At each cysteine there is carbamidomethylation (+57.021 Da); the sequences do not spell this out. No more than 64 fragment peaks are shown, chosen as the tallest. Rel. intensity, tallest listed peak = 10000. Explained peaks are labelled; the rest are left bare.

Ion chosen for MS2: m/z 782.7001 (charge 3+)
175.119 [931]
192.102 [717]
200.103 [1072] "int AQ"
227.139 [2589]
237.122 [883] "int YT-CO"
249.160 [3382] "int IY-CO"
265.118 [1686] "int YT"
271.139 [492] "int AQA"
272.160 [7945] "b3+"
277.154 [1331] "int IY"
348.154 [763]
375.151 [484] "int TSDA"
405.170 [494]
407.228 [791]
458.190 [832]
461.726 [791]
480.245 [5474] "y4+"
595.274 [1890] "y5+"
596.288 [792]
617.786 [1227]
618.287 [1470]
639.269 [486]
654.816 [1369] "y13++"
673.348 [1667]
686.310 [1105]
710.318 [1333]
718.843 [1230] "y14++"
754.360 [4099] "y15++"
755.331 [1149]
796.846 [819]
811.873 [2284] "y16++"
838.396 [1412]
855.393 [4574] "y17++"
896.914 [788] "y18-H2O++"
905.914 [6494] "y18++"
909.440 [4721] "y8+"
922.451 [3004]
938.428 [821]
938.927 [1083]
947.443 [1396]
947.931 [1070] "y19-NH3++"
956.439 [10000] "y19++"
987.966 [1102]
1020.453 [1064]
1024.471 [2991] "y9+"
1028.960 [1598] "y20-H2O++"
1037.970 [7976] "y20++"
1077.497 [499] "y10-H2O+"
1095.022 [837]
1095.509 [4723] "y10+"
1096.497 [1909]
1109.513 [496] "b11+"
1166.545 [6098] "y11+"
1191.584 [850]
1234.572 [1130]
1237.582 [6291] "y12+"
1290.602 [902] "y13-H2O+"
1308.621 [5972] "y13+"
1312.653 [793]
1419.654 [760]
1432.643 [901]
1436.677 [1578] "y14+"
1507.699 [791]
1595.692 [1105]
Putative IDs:
1) SAIYTTSDAQAAAADASRDGFEK, probability 0.99
Mods: none
Theoretical neutral mass: 2345.0771 Da
Precursor mass error: +0.6 ppm
Bonds covered: 15 of 22
Species: Frankia alni

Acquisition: Source species: Frankia alni ACN14a. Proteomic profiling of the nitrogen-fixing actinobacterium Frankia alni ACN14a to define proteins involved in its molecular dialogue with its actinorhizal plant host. Protease for the digest: trypsin. MS instrument: Q Exactive.